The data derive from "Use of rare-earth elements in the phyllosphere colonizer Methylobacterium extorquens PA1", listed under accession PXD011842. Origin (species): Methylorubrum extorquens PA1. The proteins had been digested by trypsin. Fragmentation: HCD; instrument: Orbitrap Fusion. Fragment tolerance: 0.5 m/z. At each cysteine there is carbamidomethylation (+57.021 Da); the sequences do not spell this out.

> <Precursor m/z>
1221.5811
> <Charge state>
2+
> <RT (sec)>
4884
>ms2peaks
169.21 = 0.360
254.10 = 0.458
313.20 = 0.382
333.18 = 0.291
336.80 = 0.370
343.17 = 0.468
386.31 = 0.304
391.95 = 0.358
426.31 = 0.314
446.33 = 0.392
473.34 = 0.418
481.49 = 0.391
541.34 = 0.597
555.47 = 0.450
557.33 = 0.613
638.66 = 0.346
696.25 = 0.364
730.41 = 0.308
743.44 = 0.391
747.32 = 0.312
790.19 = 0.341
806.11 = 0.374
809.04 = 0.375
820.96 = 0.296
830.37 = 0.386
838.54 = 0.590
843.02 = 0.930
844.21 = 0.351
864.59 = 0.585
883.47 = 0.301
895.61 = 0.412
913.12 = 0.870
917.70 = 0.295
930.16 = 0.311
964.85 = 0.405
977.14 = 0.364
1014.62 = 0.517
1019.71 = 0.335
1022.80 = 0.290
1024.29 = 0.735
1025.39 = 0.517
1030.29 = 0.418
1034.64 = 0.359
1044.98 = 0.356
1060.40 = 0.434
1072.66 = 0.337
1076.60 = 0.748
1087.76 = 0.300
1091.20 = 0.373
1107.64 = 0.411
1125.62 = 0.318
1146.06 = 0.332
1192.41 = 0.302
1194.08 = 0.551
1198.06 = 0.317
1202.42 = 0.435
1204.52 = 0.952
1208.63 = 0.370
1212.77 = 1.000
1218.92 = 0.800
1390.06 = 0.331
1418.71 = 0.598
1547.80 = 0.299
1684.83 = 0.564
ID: LDEDWVHETIQPDEAAFIASR
Estimated confidence: confident
Molecular formula: C108H160N28O37 | Precursor error: -0.9 ppm | Explained intensity: 32% | Cleavages seen: 10 of 20 | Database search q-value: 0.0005 | Observed mass: 2441.148 Da
Annotation: 1212.77 [parent-H2O++]; 1204.52 [y11]; 843.02 [y15++]; 1076.60 [y10]; 1024.29 [b8]; 1418.71 [y13]; 864.59 [y8]; 1684.83 [y15]; 1025.39 [b8 isotope]; 473.34 [b4]; 895.61 [b7]; 1107.64 [y19++ or b9-H2O]; 446.33 [y4]; 1125.62 [b9]; 1547.80 [y14]; 333.18 [y3]